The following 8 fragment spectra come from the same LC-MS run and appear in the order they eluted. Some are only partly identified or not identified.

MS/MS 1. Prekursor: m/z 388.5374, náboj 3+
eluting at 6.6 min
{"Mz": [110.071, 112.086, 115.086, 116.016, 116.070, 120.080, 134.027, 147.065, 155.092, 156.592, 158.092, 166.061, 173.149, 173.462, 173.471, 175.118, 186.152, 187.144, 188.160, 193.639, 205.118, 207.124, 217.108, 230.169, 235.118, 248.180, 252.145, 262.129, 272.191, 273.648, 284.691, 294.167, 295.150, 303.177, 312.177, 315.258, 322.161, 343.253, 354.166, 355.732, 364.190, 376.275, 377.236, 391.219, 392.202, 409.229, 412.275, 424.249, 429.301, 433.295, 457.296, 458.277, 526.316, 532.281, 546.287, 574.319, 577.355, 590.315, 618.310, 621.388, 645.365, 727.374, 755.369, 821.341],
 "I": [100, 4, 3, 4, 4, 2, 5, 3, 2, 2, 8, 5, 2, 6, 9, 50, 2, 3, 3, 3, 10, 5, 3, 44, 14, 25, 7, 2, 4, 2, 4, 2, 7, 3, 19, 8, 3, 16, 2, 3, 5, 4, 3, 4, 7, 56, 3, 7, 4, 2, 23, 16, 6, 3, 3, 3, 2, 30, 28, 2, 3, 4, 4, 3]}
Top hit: [TMT6plex]-LN[Deamidated]C[Carbamidomethyl]HPHR
Reliability: 99%
Modified residues: a TMT 6/10/11-plex tag on the N-terminus, deamidation on N2 and carbamidomethylation on C3 | Order not shown by the fragments: none
Fragment assignments: 175.12 (y(1)+), 312.18 (y(2)+), 156.59 (y(2)++), 409.23 (y(3)+), 205.12 (y(3)++), 546.29 (y(4)+), 273.65 (y(4)++), 821.34 (y(6)+), 343.25 (b(1)+), 458.28 (b(2)+), 618.31 (b(3)+), 755.37 (b(4)+), 158.09 (y(1)-NH3+), 294.17 (y(2)-H2O+), 295.15 (y(2)-NH3+), 391.22 (y(3)-H2O+), 392.20 (y(3)-NH3+), 315.26 (a(1)+), 590.32 (a(3)+), 727.37 (a(4)+), 207.12 (int HP-CO), 235.12 (int HP), 110.07 (immonium H), 112.09 (immonium R-NH3), 230.17 (tag ion)

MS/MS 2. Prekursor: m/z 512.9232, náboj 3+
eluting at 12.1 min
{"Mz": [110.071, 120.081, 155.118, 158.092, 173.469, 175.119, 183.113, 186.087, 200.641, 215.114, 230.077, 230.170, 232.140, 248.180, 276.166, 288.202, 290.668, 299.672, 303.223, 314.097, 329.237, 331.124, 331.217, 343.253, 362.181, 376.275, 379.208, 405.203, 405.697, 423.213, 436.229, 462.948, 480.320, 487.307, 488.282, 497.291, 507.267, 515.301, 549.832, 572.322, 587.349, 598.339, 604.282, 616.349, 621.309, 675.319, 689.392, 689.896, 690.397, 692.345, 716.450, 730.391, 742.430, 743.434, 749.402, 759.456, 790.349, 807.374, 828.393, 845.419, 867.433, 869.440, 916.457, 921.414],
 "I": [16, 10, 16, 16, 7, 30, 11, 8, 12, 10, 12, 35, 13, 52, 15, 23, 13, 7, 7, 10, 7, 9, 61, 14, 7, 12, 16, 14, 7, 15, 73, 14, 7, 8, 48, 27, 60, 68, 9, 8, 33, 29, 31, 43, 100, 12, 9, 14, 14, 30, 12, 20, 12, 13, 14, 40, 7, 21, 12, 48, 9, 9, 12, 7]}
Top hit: [TMT6plex]-TPSTNDANAGFGR
Reliability: 99%
Modified residues: a TMT 6/10/11-plex tag on the N-terminus | Order not shown by the fragments: P2-S3
Fragment assignments: 175.12 (y(1)+), 232.14 (y(2)+), 379.21 (y(3)+), 436.23 (y(4)+), 507.27 (y(5)+), 621.31 (y(6)+), 692.35 (y(7)+), 807.37 (y(8)+), 921.41 (y(9)+), 331.22 (b(1)+), 515.30 (b(3)+), 616.35 (b(4)+), 730.39 (b(5)+), 845.42 (b(6)+), 916.46 (b(7)+), 158.09 (y(1)-NH3+), 215.11 (y(2)-NH3+), 362.18 (y(3)-NH3+), 604.28 (y(6)-NH3+), 675.32 (y(7)-NH3+), 790.35 (y(8)-NH3+), 497.29 (b(3)-H2O+), 598.34 (b(4)-H2O+), 828.39 (b(6)-NH3+), 303.22 (a(1)+), 487.31 (a(3)+), 186.09 (int AN), 230.08 (int ND), 331.12 (int TND), 120.08 (immonium F), 230.17 (tag ion)

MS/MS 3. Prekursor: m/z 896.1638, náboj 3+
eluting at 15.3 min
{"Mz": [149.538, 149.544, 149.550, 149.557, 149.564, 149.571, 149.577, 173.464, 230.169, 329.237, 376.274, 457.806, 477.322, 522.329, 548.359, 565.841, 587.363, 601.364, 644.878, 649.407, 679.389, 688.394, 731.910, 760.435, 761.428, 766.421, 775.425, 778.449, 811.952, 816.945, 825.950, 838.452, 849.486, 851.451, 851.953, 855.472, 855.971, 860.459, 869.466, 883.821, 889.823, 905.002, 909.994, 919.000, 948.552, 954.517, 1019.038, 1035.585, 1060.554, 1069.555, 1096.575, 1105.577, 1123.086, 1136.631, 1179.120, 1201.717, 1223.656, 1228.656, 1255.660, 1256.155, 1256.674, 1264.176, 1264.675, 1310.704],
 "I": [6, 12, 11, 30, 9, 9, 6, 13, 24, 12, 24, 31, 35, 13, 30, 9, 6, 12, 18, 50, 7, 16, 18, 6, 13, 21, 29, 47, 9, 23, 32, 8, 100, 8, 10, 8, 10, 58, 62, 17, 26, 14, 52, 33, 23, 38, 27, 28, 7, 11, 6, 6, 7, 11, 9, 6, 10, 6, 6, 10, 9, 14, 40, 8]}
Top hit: [TMT6plex]-VIK[TMT6plex]DESASSSSTSVAETATK[TMT6plex] as its M+1 isotope
Reliability: 99%
Modified residues: a TMT 6/10/11-plex tag on the N-terminus, a TMT 6/10/11-plex tag on K3 and a TMT 6/10/11-plex tag on K20 | Order not shown by the fragments: I2-D4
Fragment assignments: 376.27 (y(1)+), 477.32 (y(2)+), 548.36 (y(3)+), 649.41 (y(4)+), 778.45 (y(5)+), 849.49 (y(6)+), 948.55 (y(7)+), 1035.59 (y(8)+), 1136.63 (y(9)+), 1223.66 (y(10)+), 1310.70 (y(11)+), 1179.12 (y(19)++), 329.24 (b(1)+), 457.81 (b(4)++), 522.33 (b(5)++), 565.84 (b(6)++), 1201.72 (b(7)+), 601.36 (b(7)++), 644.88 (b(8)++), 688.39 (b(9)++), 731.91 (b(10)++), 775.43 (b(11)++), 825.95 (b(12)++), 869.47 (b(13)++), 919.00 (b(14)++), 954.52 (b(15)++), 1019.04 (b(16)++), 1069.56 (b(17)++), 760.44 (y(5)-H2O+), 761.43 (y(5)-NH3+), 679.39 (b(9)-H2O++), 766.42 (b(11)-H2O++), 816.95 (b(12)-H2O++), 860.46 (b(13)-H2O++), 909.99 (b(14)-H2O++), 1060.55 (b(17)-H2O++), 1096.58 (b(18)-NH3++), 889.82 (parent-H2O+++), 230.17 (tag ion)

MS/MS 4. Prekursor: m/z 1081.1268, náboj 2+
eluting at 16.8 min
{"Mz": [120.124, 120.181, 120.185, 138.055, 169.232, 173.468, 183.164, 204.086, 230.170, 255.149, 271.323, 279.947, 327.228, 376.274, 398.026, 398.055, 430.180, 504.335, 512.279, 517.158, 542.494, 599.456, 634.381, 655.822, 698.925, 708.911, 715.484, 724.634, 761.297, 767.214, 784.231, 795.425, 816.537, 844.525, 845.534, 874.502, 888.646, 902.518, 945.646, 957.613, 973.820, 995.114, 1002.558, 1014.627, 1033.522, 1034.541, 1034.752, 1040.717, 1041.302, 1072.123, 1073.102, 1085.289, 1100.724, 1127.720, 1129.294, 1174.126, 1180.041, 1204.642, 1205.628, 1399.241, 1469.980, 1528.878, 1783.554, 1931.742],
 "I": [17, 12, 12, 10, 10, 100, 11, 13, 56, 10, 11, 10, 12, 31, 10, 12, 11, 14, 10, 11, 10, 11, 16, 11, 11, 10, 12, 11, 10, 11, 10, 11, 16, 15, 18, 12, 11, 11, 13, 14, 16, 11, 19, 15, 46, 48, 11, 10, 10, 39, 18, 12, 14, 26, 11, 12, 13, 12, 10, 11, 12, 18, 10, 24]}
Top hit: [TMT6plex]-QK[TMT6plex]ELGLPTSDEQK[TMT6plex] as its M+1 isotope
Reliability: 99%
Modified residues: a TMT 6/10/11-plex tag on the N-terminus, a TMT 6/10/11-plex tag on K2 and a TMT 6/10/11-plex tag on K13 | Order not shown by the fragments: Q1-K2, P7-E11
Fragment assignments: 376.27 (y(1)+), 504.34 (y(2)+), 1033.52 (y(7)+), 715.48 (b(2)+), 844.53 (b(3)+), 957.61 (b(4)+), 1014.63 (b(5)+), 1127.72 (b(6)+), 816.54 (a(3)+), 1072.12 (parent-NH3++), 230.17 (tag ion), 845.53 (b(3)+ 13C)

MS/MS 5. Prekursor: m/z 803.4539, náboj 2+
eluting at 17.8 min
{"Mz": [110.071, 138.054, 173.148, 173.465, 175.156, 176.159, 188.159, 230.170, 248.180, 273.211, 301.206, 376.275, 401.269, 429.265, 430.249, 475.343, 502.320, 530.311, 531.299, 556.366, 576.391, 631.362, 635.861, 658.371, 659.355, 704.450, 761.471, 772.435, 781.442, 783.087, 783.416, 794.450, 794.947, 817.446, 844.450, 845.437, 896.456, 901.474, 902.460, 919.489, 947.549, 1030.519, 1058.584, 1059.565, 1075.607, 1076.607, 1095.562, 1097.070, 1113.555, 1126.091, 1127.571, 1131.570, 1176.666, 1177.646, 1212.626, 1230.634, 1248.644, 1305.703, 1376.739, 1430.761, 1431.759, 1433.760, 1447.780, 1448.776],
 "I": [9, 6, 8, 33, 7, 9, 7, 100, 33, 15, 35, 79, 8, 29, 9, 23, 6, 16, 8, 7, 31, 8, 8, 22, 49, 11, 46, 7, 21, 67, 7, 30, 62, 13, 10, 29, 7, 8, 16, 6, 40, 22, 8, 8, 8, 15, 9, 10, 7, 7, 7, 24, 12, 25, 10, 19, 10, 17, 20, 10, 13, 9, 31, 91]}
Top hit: [TMT6plex]-AQTQ[Deamidated]WGQTVK[TMT6plex]
Reliability: 75%
Alternative assignments: [TMT6plex]-AQ[Deamidated]TQWGQTVK[TMT6plex], probability 20%
The fragments leave the site open.
Fragment assignments (top candidate): 376.28 (y(1)+), 475.34 (y(2)+), 576.39 (y(3)+), 704.45 (y(4)+), 761.47 (y(5)+), 947.55 (y(6)+), 1076.61 (y(7)+), 1177.65 (y(8)+), 1305.70 (y(9)+), 301.21 (b(1)+), 429.27 (b(2)+), 530.31 (b(3)+), 659.36 (b(4)+), 845.44 (b(5)+), 902.46 (b(6)+), 1030.52 (b(7)+), 1131.57 (b(8)+), 1230.63 (b(9)+), 1058.58 (y(7)-H2O+), 1059.57 (y(7)-NH3+), 1113.56 (b(8)-H2O+), 1212.63 (b(9)-H2O+), 273.21 (a(1)+), 401.27 (a(2)+), 502.32 (a(3)+), 631.36 (a(4)+), 817.45 (a(5)+), 794.45 (parent-H2O++), 794.95 (parent-NH3++), 230.17 (tag ion)

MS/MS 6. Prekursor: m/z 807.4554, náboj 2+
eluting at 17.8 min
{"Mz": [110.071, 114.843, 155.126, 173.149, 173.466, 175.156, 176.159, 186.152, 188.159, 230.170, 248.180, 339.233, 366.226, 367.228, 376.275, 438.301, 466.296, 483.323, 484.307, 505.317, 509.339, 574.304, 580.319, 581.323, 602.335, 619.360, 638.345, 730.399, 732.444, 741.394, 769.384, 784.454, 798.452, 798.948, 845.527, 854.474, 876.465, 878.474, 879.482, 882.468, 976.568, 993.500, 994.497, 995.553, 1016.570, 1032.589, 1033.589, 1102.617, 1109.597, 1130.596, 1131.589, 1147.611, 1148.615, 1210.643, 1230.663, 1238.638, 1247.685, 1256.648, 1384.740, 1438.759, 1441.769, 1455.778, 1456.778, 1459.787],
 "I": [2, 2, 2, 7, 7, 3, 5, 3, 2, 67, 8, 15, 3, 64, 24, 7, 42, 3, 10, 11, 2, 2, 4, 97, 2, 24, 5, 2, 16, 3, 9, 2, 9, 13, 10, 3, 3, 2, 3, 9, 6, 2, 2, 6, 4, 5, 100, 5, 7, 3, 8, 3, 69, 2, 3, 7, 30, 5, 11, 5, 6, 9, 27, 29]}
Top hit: [TMT6plex]-HVN[Deamidated]GMLLNEK[TMT6plex]
Reliability: 99%
Modified residues: a TMT 6/10/11-plex tag on the N-terminus, deamidation on N3 and a TMT 6/10/11-plex tag on K10 | Order not shown by the fragments: none
Fragment assignments: 376.28 (y(1)+), 505.32 (y(2)+), 619.36 (y(3)+), 732.44 (y(4)+), 845.53 (y(5)+), 976.57 (y(6)+), 1033.59 (y(7)+), 1148.62 (y(8)+), 1247.69 (y(9)+), 367.23 (b(1)+), 466.30 (b(2)+), 581.32 (b(3)+), 638.35 (b(4)+), 769.38 (b(5)+), 882.47 (b(6)+), 995.55 (b(7)+), 1109.60 (b(8)+), 1238.64 (b(9)+), 602.34 (y(3)-NH3+), 1016.57 (y(7)-NH3+), 1130.60 (y(8)-H2O+), 1131.59 (y(8)-NH3+), 1230.66 (y(9)-NH3+), 339.23 (a(1)+), 438.30 (a(2)+), 741.39 (a(5)+), 854.47 (a(6)+), 1210.64 (a(9)+), 798.45 (parent-H2O++), 798.95 (parent-NH3++), 110.07 (immonium H), 230.17 (tag ion)

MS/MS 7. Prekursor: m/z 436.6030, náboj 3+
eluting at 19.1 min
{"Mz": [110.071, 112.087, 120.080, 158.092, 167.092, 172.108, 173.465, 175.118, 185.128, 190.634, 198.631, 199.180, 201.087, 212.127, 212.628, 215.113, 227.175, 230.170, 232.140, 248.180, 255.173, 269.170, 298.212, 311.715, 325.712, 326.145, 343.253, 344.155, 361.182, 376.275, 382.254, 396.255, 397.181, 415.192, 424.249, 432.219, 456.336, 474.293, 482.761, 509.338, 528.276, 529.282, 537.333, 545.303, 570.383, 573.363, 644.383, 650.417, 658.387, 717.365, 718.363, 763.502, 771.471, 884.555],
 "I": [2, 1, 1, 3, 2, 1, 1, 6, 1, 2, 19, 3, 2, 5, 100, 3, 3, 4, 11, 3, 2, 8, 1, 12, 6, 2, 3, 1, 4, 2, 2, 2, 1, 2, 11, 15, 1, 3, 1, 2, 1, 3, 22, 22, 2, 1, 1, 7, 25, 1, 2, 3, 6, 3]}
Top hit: [TMT6plex]-H[Carbamidomethyl]IILLAEGR
Reliability: 90%
Modified residues: a TMT 6/10/11-plex tag on the N-terminus and carbamidomethylation on H1 | Order not shown by the fragments: none
Fragment assignments: 175.12 (y(1)+), 232.14 (y(2)+), 361.18 (y(3)+), 432.22 (y(4)+), 545.30 (y(5)+), 658.39 (y(6)+), 771.47 (y(7)+), 884.56 (y(8)+), 424.25 (b(1)+), 212.63 (b(1)++), 537.33 (b(2)+), 269.17 (b(2)++), 650.42 (b(3)+), 325.71 (b(3)++), 763.50 (b(4)+), 382.25 (b(4)++), 158.09 (y(1)-NH3+), 215.11 (y(2)-NH3+), 344.16 (y(3)-NH3+), 415.19 (y(4)-NH3+), 528.28 (y(5)-NH3+), 396.26 (a(1)+), 509.34 (a(2)+), 185.13 (int LA), 199.18 (int II-CO), 201.09 (int AE), 227.18 (int II), 298.21 (int LLA), 110.07 (immonium H), 112.09 (immonium R-NH3), 230.17 (tag ion)

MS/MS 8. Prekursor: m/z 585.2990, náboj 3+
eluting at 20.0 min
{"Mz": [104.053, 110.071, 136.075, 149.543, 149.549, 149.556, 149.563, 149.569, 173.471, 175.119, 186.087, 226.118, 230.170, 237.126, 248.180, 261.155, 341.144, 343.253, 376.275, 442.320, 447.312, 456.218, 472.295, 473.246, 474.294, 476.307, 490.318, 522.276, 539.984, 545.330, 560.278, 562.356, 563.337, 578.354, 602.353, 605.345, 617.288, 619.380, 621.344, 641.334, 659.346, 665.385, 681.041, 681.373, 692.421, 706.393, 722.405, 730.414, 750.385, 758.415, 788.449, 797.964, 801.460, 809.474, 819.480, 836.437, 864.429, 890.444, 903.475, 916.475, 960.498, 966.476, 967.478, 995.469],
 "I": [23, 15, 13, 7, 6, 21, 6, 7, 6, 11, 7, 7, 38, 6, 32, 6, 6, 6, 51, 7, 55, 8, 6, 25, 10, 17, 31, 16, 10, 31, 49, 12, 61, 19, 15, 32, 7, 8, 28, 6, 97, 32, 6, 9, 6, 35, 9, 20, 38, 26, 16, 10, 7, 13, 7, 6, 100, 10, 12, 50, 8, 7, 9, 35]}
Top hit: [TMT6plex]-EYVENMVVSPSNR as its M+1 isotope
Reliability: 99%
Modified residues: a TMT 6/10/11-plex tag on the N-terminus | Order not shown by the fragments: E1-Y2, P10-N12
Fragment assignments: 175.12 (y(1)+), 473.25 (y(4)+), 237.13 (y(4)++), 560.28 (y(5)+), 659.35 (y(6)+), 758.42 (y(7)+), 522.28 (b(2)+), 621.34 (b(3)+), 750.39 (b(4)+), 864.43 (b(5)+), 995.47 (b(6)+), 456.22 (y(4)-NH3+), 641.33 (y(6)-H2O+), 836.44 (a(5)+), 967.48 (a(6)+), 104.05 (immonium M), 136.08 (immonium Y), 230.17 (tag ion)

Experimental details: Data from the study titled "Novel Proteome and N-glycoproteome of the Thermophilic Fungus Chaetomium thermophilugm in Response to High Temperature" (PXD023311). The sample derives from Thermochaetoides thermophila. The sample: strain: CGMCC 3.17990; material: mycelium; medium: CCM medium; time: 3 days growth; temperature: 30, 50 and 55 °C mixed in one TMT set; fraction: 16. Cleavage enzyme: trypsin. Fragmentation: HCD; instrument: Q Exactive Plus.